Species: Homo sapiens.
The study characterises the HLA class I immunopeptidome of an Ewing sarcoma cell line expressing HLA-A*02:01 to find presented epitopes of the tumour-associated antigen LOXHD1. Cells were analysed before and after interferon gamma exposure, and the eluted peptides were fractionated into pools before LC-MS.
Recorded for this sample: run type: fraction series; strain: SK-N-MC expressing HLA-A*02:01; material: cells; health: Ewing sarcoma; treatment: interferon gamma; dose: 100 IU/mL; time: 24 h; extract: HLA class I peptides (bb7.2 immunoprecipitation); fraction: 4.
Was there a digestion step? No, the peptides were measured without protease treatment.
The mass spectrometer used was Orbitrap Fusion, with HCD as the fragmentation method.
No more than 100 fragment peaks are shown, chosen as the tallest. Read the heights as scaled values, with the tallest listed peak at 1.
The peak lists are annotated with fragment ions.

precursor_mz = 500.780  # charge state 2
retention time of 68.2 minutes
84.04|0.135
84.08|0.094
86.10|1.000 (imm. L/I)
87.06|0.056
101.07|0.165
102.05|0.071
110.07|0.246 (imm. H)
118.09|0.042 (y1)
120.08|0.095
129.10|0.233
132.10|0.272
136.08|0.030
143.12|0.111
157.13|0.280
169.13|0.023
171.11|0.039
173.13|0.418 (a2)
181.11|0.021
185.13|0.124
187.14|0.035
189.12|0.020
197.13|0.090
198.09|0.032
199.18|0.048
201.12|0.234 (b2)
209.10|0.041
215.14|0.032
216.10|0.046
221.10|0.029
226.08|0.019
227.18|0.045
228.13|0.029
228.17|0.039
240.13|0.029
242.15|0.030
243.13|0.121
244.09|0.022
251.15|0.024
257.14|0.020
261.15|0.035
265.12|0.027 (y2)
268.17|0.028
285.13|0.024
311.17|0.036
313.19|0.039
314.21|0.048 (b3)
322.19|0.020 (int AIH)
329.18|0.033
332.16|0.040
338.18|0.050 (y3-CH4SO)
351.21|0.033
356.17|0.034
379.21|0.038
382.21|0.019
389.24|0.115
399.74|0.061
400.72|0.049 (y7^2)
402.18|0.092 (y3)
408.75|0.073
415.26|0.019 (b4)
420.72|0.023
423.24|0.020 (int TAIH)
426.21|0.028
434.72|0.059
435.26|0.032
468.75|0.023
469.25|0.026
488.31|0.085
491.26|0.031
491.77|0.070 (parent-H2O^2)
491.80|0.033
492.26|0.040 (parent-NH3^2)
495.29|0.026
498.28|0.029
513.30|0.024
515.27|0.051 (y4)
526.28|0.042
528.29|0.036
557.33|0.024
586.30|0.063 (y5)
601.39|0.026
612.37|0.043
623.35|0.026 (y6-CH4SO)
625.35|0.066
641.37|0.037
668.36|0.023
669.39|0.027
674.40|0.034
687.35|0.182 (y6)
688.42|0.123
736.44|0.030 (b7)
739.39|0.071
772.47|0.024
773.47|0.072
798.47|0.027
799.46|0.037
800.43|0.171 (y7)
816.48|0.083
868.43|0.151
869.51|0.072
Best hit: SLLTAIHM(ox)V - near certain
Molecular formula: C44H77N11O13S; Theoretical neutral mass: 999.5423 Da; Share of listed intensity explained: 39%; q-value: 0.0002; Organism: Homo sapiens; Stretches of unproven order: S1-L2
Likely interfering peptide: GLAHFVNEI/2 at m/z 500.27, with y1 132.10, b2 171.11, b3 242.15, y2 261.15, b4 379.21, b5 526.28, b6 625.35, b7 739.39, b8 868.43